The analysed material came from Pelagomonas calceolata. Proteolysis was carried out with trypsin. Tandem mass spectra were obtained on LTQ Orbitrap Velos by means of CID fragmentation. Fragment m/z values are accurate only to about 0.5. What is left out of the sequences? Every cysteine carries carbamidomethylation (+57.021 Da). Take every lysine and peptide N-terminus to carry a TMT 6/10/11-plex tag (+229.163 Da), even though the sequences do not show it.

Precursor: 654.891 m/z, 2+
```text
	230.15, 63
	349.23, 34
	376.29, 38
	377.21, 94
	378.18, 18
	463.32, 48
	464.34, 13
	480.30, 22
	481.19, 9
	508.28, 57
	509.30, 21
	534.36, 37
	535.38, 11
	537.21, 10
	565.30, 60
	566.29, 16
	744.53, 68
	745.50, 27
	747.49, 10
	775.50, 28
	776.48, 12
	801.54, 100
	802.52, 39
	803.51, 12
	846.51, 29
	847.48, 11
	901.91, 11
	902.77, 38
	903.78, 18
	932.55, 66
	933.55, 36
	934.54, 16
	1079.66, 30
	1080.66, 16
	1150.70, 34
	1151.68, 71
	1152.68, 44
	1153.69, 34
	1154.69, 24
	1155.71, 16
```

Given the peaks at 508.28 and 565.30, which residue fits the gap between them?
The interval measures 57.02 and matches glycine (G), residue mass 57.02.

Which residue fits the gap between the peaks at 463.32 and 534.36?
The gap amounts to 71.04; the matching residue is alanine (A) at residue mass 71.04.

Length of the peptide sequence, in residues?
8 residues.

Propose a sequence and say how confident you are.
FMGPLASK
Reliability: 99%

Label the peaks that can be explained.
a1 349.23, y1 376.29, b1 377.21, b1 isotope 378.18, y2 463.32, y2 isotope 464.34, a2 480.30, b2 508.28, b2 isotope 509.30, y3 534.36, y3 isotope 535.38, a3 537.21, b3 565.30, b3 isotope 566.29, y5 744.53, y5 isotope 745.50, a5 747.49, b5 775.50, b5 isotope 776.48, y6 801.54, y6 isotope 802.52, b6 846.51, b6 isotope 847.48, y7 932.55

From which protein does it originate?
50S ribosomal protein L3, chloroplastic (PECAL_3P16720, A0A8J2SH30), residues 380 to 387.

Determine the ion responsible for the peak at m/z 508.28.
m/z 508.28 corresponds to b2, i.e. the first 2 residues (FM), charge 1+.

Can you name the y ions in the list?
y1, y2, y3, y5, y6 and y7.

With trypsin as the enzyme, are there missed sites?
None present.